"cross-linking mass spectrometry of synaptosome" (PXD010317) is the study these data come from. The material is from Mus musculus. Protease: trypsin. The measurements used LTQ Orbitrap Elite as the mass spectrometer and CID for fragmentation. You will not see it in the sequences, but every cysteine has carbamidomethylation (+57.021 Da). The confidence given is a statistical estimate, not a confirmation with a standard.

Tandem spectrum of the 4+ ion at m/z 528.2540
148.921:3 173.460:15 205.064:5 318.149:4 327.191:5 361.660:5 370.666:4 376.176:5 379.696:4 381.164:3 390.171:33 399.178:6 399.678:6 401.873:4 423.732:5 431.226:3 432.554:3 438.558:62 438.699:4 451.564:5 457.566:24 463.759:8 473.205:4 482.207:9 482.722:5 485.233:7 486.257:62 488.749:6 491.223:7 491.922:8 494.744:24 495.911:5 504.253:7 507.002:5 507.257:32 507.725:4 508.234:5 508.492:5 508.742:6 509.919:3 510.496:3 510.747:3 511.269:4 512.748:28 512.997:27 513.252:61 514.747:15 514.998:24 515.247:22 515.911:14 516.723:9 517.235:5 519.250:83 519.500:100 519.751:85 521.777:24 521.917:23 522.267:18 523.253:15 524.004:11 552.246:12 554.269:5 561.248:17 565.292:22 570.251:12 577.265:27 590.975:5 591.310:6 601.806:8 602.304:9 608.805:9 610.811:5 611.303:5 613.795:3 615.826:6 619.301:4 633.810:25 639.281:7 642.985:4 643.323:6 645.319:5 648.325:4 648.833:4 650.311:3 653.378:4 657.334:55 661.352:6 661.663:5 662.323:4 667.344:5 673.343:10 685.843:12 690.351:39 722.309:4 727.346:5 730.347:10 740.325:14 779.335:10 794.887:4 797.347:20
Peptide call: HTVEN[Deamidated]GTGPSSAPDRGVNGTR
Confidence: 75%
Neutral mass: 2108.987 Da
Marked peaks: 486.257 -> y9 2+, 521.777 -> y10 2+, 565.292 -> y11 2+, 608.805 -> y12 2+, 657.334 -> y13 2+, 438.558 -> y13 3+, 685.843 -> y14 2+, 457.566 -> y14 3+, 639.281 -> b6, 740.325 -> b7, 370.666 -> b7 2+, 797.347 -> b8, 399.178 -> b8 2+, 491.223 -> b10 2+, 570.251 -> b12 2+, 648.325 -> y13-H2O 2+, 722.309 -> b7-H2O, 361.660 -> b7-H2O 2+, 779.335 -> b8-H2O, 390.171 -> b8-H2O 2+, 438.699 -> b9-H2O 2+, 561.248 -> b12-H2O 2+, 524.004 -> parent-NH3 4+